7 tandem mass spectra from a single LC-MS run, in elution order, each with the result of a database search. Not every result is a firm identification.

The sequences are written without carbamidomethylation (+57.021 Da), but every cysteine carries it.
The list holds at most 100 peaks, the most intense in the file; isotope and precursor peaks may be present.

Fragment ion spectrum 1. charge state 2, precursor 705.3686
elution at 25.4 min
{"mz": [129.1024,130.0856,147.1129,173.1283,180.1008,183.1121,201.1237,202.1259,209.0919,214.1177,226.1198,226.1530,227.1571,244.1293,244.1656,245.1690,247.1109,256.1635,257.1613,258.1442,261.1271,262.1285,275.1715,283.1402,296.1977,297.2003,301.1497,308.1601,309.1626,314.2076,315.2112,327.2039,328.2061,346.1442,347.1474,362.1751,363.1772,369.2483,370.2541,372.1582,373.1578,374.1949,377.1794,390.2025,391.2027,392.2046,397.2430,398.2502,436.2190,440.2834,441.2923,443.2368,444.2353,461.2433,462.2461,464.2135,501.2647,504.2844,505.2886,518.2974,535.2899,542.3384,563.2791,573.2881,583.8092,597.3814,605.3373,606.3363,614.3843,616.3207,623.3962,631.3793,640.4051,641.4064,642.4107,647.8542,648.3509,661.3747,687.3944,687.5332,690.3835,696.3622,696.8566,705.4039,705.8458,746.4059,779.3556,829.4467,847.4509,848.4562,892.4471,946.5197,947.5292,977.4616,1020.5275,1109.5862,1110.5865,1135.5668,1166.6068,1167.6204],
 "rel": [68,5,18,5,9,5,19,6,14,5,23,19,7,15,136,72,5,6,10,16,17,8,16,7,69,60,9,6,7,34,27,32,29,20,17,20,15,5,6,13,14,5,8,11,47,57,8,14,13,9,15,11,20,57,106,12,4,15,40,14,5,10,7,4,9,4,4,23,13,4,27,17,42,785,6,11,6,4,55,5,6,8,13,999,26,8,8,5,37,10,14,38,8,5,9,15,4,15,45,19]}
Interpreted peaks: [(147.1129, "y1"), (275.1715, "y2"), (390.2025, "y3"), (518.2974, "y4"), (631.3793, "y5"), (746.4059, "y6"), (847.4509, "y7"), (946.5197, "y8"), (1109.5862, "y9"), (1166.6068, "y10"), (583.8092, "y10++"), (647.8542, "y11++"), (244.1293, "b2"), (301.1497, "b3"), (464.2135, "b4"), (563.2791, "b5"), (779.3556, "b7"), (892.4471, "b8"), (1020.5275, "b9"), (1135.5668, "b10"), (129.1024, "y1-H2O"), (130.0856, "y1-NH3"), (257.1613, "y2-H2O"), (258.1442, "y2-NH3"), (501.2647, "y4-NH3"), (829.4467, "y7-H2O"), (226.1198, "b2-H2O"), (283.1402, "b3-H2O"), (436.2190, "a4"), (535.2899, "a5"), (696.3622, "parent-H2O++"), (696.8566, "parent-NH3++"), (648.3509, "y11++ iso1"), (848.4562, "y7 iso1"), (947.5292, "y8 iso1"), (1110.5865, "y9 iso1"), (1167.6204, "y10 iso1")]
ID: DKGYVTDIKDQK (99%)
PTMs: none; Precursor error: +2.0 ppm; Intensity explained: 15%; Bond coverage: 11 of 11; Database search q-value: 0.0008

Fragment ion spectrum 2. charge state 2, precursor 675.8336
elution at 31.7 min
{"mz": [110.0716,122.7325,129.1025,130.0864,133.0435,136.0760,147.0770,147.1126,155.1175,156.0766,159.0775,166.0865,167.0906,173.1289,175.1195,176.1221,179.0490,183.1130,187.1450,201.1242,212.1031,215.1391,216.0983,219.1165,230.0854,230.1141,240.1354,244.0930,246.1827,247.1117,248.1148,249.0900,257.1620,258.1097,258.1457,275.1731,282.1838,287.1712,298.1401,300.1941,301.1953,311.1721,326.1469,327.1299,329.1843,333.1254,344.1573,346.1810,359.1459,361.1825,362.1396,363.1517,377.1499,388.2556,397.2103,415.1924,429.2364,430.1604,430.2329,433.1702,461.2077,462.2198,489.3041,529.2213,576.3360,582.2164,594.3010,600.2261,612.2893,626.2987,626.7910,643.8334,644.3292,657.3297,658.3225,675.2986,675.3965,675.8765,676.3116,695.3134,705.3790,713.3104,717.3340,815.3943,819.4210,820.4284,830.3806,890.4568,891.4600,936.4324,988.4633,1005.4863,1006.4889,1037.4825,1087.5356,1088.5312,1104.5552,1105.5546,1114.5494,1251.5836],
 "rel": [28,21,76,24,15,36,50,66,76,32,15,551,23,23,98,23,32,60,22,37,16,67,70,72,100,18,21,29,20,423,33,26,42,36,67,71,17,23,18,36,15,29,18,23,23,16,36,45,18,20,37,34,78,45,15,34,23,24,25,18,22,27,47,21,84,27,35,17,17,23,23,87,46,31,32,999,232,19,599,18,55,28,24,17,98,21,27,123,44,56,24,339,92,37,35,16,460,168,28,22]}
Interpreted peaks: [(147.1126, "y1"), (275.1731, "y2"), (388.2556, "y3"), (489.3041, "y4"), (576.3360, "y5"), (705.3790, "y6"), (819.4210, "y7"), (890.4568, "y8"), (1005.4863, "y9"), (1104.5552, "y10"), (1251.5836, "y11"), (626.2987, "y11++"), (247.1117, "b2"), (346.1810, "b3"), (461.2077, "b4"), (129.1025, "y1-H2O"), (130.0864, "y1-NH3"), (257.1620, "y2-H2O"), (258.1457, "y2-NH3"), (988.4633, "y9-NH3"), (1087.5356, "y10-NH3"), (594.3010, "y11-CH4SO++"), (183.1130, "b2-CH4SO"), (282.1838, "b3-CH4SO"), (397.2103, "b4-CH4SO"), (219.1165, "a2"), (643.8334, "parent-CH4SO++"), (187.1450, "internal TI-CO"), (215.1391, "internal TI"), (216.0983, "internal NE-CO"), (244.0930, "internal NE"), (362.1396, "internal M[Oxidation]VD"), (430.1604, "internal DANE"), (430.2329, "internal STIQ"), (248.1148, "b2 iso1"), (644.3292, "parent-CH4SO++ iso1"), (820.4284, "y7 iso1"), (891.4600, "y8 iso1"), (1006.4889, "y9 iso1"), (1088.5312, "y10-NH3 iso1"), (1105.5546, "y10 iso1")]
ID: VM[Oxidation]VDANESTIQK (99%)
PTMs: oxidation on M2; Precursor error: +2.2 ppm; Intensity explained: 44%; Bond coverage: 11 of 11; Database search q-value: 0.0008

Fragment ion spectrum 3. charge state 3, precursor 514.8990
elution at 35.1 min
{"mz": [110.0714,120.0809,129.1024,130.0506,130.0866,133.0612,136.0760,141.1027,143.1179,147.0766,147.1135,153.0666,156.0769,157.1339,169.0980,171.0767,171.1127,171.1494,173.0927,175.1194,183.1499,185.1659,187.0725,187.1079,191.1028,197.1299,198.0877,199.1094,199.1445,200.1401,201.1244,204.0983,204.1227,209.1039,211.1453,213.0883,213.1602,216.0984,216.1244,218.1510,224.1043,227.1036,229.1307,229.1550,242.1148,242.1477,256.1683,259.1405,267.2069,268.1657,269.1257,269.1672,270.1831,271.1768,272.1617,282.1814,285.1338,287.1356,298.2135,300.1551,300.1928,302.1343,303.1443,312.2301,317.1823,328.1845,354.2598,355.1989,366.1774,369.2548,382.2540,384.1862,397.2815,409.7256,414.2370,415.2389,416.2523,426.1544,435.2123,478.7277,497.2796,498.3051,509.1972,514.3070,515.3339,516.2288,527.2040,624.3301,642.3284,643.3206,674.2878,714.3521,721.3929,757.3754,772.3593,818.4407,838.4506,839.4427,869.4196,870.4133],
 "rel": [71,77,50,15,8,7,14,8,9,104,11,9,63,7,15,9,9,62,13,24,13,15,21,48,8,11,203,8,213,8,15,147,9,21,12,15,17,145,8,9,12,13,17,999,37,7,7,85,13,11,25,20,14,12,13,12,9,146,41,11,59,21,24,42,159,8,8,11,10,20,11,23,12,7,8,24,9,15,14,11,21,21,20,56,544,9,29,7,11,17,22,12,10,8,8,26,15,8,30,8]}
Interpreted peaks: [(156.0769, "y1"), (303.1443, "y2"), (643.3206, "y5"), (772.3593, "y6"), (869.4196, "y7"), (435.2123, "y7++"), (209.1039, "b2"), (426.1544, "b4"), (527.2040, "b5"), (285.1338, "y2-H2O"), (509.1972, "b5-H2O"), (110.0714, "H immonium"), (120.0809, "F immonium")]
ID: HAGCTFPEKPDFH (90%)
PTMs: only the fixed ones; Precursor error: +2.0 ppm; Intensity explained: 9%; Bond coverage: 8 of 12; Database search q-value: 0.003

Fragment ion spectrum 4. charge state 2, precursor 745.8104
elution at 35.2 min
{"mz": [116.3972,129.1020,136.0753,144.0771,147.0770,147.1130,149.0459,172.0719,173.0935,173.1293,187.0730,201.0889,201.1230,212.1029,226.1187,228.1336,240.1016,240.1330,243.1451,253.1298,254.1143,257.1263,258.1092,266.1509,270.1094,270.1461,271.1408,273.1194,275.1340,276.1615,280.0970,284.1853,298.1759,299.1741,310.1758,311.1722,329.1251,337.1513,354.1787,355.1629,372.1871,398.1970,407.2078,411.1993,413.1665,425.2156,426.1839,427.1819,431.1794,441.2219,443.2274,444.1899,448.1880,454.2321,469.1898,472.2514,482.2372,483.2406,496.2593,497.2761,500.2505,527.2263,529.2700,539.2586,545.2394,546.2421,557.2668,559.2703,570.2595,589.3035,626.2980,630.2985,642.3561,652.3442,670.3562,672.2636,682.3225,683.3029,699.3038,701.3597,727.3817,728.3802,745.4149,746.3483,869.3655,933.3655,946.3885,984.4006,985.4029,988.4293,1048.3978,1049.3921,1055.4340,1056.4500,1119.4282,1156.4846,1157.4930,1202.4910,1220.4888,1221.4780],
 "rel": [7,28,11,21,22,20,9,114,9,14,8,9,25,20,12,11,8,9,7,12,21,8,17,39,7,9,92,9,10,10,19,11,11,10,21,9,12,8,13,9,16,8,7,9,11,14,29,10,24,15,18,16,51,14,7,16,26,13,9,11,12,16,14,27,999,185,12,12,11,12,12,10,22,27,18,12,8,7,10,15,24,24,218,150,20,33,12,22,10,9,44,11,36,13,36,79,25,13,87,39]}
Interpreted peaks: [(147.1130, "y1"), (310.1758, "y2"), (441.2219, "y3"), (570.2595, "y4"), (699.3038, "y5"), (933.3655, "y7"), (1048.3978, "y8"), (1119.4282, "y9"), (1220.4888, "y10"), (172.0719, "b2"), (271.1408, "b3"), (372.1871, "b4"), (443.2274, "b5"), (129.1020, "y1-H2O"), (984.4006, "y8-CH4SO"), (1055.4340, "y9-CH4SO"), (1156.4846, "y10-CH4SO"), (253.1298, "b3-H2O"), (254.1143, "b3-NH3"), (354.1787, "b4-H2O"), (355.1629, "b4-NH3"), (425.2156, "b5-H2O"), (144.0771, "a2"), (243.1451, "a3"), (136.0753, "Y immonium"), (985.4029, "y8-CH4SO iso1"), (1049.3921, "y8 iso1"), (1157.4930, "y10-CH4SO iso1")]
ID: NGVTADSM[Oxidation]EEMYK (99%)
PTMs: oxidation on M8; Precursor error: -0.2 ppm; Intensity explained: 25%; Bond coverage: 10 of 12; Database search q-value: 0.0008

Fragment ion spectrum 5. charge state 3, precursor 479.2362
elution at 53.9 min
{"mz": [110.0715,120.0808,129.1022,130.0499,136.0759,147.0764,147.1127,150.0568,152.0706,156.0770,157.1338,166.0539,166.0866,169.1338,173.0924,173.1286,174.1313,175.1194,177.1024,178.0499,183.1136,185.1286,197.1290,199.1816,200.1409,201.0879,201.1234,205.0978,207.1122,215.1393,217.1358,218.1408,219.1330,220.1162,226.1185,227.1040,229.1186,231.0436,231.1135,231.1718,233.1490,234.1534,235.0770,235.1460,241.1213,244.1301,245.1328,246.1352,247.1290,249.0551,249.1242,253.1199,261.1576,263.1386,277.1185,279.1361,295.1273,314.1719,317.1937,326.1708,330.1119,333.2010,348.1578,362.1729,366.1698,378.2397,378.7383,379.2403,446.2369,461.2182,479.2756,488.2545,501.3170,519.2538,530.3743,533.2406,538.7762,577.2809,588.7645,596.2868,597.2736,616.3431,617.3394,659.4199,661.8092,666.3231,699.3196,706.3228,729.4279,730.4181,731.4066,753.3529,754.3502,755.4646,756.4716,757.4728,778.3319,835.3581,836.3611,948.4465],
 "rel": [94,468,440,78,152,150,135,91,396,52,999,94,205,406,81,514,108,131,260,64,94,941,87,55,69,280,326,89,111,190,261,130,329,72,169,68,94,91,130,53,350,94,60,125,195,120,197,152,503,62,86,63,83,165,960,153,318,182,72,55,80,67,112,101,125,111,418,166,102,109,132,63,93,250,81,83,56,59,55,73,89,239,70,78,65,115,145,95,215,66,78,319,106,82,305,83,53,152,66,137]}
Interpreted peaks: [(147.1127, "y1"), (261.1576, "y2"), (446.2369, "y4"), (577.2809, "y5"), (706.3228, "y6"), (835.3581, "y7"), (948.4465, "y8"), (538.7762, "y9++"), (596.2868, "y10++"), (661.8092, "y11++"), (245.1328, "b2"), (488.2545, "b4"), (129.1022, "y1-H2O"), (244.1301, "y2-NH3"), (217.1358, "a2"), (836.3611, "y7 iso1")]
ID: LMDKLEEMANNK (90%)
PTMs: none; Precursor error: +1.4 ppm; Intensity explained: 12%; Bond coverage: 10 of 11; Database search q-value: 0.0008

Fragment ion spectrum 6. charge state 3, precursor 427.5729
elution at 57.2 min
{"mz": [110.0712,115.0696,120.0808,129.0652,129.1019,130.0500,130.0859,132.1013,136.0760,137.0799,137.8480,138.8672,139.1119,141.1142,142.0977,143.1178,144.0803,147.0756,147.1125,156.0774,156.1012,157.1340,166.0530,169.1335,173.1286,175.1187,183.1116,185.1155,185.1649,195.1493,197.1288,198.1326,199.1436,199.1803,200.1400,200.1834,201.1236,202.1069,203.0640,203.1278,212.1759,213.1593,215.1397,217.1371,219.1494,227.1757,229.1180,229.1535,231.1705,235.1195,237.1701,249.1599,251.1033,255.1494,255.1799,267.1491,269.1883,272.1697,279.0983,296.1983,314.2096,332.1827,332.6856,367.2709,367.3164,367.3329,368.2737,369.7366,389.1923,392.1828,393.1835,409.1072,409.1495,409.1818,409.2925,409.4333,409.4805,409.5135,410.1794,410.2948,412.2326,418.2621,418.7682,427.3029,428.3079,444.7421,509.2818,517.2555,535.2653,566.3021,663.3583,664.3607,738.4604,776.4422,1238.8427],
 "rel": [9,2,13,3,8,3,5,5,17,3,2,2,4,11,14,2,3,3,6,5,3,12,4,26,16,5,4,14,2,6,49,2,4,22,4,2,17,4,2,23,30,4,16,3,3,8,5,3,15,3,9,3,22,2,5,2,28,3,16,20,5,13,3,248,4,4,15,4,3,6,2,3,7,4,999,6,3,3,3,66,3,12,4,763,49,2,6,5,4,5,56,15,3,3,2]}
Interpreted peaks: [(147.1125, "y1"), (412.2326, "y3"), (509.2818, "y4"), (255.1494, "y4++"), (566.3021, "y5"), (663.3583, "y6"), (332.1827, "y6++"), (776.4422, "y7"), (227.1757, "b2"), (129.1019, "y1-H2O"), (130.0859, "y1-NH3"), (199.1803, "a2"), (314.2096, "a3"), (110.0712, "H immonium"), (136.0760, "Y immonium"), (137.0799, "Y immonium iso1"), (200.1834, "a2 iso1"), (332.6856, "y6++ iso1"), (664.3607, "y6 iso1")]
ID: LLDYLPGPHQK (60%)

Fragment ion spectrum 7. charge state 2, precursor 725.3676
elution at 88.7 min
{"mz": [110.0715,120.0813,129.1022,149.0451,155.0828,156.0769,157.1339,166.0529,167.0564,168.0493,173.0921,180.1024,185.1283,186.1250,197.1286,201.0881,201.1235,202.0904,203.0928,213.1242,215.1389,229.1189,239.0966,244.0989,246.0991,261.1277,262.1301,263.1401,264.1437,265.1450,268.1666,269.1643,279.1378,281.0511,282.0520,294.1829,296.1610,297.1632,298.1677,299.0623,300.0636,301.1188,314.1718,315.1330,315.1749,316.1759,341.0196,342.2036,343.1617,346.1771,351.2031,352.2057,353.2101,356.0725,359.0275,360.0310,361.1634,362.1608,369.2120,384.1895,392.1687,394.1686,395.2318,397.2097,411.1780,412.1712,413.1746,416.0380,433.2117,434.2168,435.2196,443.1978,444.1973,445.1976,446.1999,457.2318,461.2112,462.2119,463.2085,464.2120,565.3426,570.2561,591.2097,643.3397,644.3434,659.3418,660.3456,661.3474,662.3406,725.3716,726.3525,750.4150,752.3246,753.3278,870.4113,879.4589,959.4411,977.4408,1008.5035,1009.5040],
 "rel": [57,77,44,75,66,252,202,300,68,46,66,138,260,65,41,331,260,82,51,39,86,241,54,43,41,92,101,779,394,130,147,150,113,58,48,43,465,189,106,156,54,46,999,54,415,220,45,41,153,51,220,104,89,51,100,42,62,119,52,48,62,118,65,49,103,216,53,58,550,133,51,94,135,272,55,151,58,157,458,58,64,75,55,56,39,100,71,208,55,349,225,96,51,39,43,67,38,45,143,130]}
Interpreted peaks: [(294.1829, "y2"), (395.2318, "y3"), (565.3426, "y5"), (750.4150, "y7"), (879.4589, "y8"), (1008.5035, "y9"), (229.1189, "b2"), (343.1617, "b3"), (129.1022, "y1-H2O"), (659.3418, "y12-NH3++"), (201.1235, "a2"), (725.3716, "parent++"), (120.0813, "F immonium"), (1009.5040, "y9 iso1")]
ID: DLNVEEGQGITFK (90%)
PTMs: none; Precursor error: +4.1 ppm; Intensity explained: 13%; Bond coverage: 8 of 12; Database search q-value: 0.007

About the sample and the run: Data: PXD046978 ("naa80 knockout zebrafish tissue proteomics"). Species of origin: Danio rerio. Conditions of this sample: material: gut; genotype: wild type. The digesting enzyme was trypsin. Tandem mass spectra were obtained on Orbitrap Exploris 480 by means of HCD fragmentation.